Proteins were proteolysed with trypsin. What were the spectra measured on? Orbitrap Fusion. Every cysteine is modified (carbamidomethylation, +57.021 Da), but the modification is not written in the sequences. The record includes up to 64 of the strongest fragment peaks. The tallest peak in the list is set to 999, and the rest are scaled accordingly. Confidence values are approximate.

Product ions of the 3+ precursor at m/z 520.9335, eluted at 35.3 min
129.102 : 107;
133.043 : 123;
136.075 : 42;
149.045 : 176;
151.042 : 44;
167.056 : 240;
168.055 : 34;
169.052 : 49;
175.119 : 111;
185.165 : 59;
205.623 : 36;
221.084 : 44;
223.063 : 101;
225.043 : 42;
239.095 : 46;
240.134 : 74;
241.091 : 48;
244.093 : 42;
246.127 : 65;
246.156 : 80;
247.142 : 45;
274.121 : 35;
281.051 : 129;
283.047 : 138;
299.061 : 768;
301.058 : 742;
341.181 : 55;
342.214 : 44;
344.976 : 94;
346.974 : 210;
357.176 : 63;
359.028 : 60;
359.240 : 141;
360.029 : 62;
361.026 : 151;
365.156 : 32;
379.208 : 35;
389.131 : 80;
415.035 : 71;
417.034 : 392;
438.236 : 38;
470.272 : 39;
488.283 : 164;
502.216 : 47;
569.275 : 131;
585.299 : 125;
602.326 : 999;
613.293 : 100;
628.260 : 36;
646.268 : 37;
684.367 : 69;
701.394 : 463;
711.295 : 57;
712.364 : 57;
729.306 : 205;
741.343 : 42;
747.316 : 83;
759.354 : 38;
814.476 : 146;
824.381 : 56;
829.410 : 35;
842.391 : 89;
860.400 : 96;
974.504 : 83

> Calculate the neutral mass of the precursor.
1559.779 Da, found by subtracting 1.00728 from the m/z and multiplying the difference by 3.

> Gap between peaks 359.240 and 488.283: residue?
With a residue mass of 129.043, glutamate (E) matches the gap of 129.043.

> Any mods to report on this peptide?
None to report.

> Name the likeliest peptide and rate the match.
EKTPMCLVNELAR (confidence 99%)

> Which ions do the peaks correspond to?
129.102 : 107 [none];
133.043 : 123 [immonium C(cam)];
136.075 : 42 [none];
149.045 : 176 [none];
151.042 : 44 [none];
167.056 : 240 [none];
168.055 : 34 [none];
169.052 : 49 [none];
175.119 : 111 [y1];
185.165 : 59 [none];
205.623 : 36 [none];
221.084 : 44 [none];
223.063 : 101 [none];
225.043 : 42 [none];
239.095 : 46 [none];
240.134 : 74 [b2-H2O];
241.091 : 48 [none];
244.093 : 42 [internal-NE];
246.127 : 65 [internal-CL-CO];
246.156 : 80 [y2];
247.142 : 45 [none];
274.121 : 35 [internal-CL];
281.051 : 129 [none];
283.047 : 138 [none];
299.061 : 768 [none];
301.058 : 742 [none];
341.181 : 55 [b3-H2O];
342.214 : 44 [y3-NH3];
344.976 : 94 [none];
346.974 : 210 [none];
357.176 : 63 [internal-NEL];
359.028 : 60 [none];
359.240 : 141 [y3];
360.029 : 62 [none];
361.026 : 151 [none];
365.156 : 32 [b6-H2O 2+];
379.208 : 35 [none];
389.131 : 80 [internal-PMC];
415.035 : 71 [none];
417.034 : 392 [none];
438.236 : 38 [b4-H2O];
470.272 : 39 [y4-H2O];
488.283 : 164 [y4];
502.216 : 47 [internal-PMCL];
569.275 : 131 [b5-H2O];
585.299 : 125 [y5-NH3];
602.326 : 999 [y5];
613.293 : 100 [none];
628.260 : 36 [none];
646.268 : 37 [none];
684.367 : 69 [y6-NH3];
701.394 : 463 [y6];
711.295 : 57 [none];
712.364 : 57 [none];
729.306 : 205 [b6-H2O];
741.343 : 42 [none];
747.316 : 83 [b6];
759.354 : 38 [none];
814.476 : 146 [y7];
824.381 : 56 [none];
829.410 : 35 [none];
842.391 : 89 [b7-H2O];
860.400 : 96 [b7];
974.504 : 83 [y8]

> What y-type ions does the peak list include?
y1, y2, y3, y4, y5, y6, y7 and y8.